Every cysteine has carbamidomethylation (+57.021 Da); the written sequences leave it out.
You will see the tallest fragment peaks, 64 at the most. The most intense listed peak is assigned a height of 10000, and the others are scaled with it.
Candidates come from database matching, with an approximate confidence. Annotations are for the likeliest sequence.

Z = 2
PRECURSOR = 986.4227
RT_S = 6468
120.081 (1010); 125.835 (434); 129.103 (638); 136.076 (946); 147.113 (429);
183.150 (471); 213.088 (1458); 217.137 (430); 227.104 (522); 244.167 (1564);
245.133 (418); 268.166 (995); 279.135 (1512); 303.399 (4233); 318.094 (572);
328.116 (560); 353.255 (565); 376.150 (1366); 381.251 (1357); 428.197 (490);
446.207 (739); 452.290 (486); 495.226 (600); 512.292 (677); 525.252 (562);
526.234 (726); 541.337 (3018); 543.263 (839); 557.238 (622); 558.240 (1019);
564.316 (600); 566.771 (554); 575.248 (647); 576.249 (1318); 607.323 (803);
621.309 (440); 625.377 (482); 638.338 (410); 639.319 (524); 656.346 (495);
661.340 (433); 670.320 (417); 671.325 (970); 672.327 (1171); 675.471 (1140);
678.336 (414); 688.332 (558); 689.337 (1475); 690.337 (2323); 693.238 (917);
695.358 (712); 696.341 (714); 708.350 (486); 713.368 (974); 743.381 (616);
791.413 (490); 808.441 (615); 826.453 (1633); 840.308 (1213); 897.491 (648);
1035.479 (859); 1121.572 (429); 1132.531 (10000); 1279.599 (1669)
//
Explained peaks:
1132.53  y10
1279.60  y11
376.15  internal-PDY
840.31  b7
120.08  imm. F
136.08  imm. Y
693.24  b6
1035.48  y9
607.32  y5
318.09  b3
328.12  internal-DDP
566.77  y10++
Hits:
1) SDDPDYFPPESDEFGVR - probable
Mods: none; Matched intensity: 31%; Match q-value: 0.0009; Taxon: Drosophila melanogaster; Residues the ladder does not order: S1-D3, P4-Y6, P9-D12, E13-R17

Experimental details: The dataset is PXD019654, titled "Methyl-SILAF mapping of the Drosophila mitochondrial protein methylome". The sample comes from Drosophila melanogaster. Digested with trypsin. Fragmentation by HCD.